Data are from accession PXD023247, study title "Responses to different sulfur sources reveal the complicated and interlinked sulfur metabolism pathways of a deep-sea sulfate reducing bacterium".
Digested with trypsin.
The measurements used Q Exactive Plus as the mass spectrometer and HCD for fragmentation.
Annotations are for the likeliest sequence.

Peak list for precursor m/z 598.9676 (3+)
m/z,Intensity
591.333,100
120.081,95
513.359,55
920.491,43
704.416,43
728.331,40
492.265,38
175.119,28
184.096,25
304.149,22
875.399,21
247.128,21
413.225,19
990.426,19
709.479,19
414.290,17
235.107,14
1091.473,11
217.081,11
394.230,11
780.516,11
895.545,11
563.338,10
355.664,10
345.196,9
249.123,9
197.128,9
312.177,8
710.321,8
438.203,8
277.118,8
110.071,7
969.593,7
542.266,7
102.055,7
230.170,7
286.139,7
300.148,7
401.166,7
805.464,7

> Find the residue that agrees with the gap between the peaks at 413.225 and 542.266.
Taking the difference yields 129.041, in agreement with glutamate (E), residue mass 129.043.

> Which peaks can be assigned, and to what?
175.12 y1, 312.18 y2, 413.23 y3, 542.27 y4, 300.15 y5++, 728.33 y6, 875.40 y7, 438.20 y7++, 990.43 y8, 1091.47 y9, 345.20 b1, 492.27 b2, 591.33 b3, 704.42 b4, 805.46 b5, 920.49 b6, 710.32 y6-H2O, 355.66 y6-H2O++, 563.34 a3, 217.08 int TD, 249.12 int FE-CO, 277.12 int FE, 102.06 imm. E, 110.07 imm. H, 120.08 imm. F, 230.17 cleaved tag

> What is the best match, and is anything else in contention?
[TMT6plex]-DFVLTDFEGETHR
Conf.: confident, 99%

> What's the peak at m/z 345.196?
The m/z 345.196 peak is b1, meaning the first residue (D), charge 1+.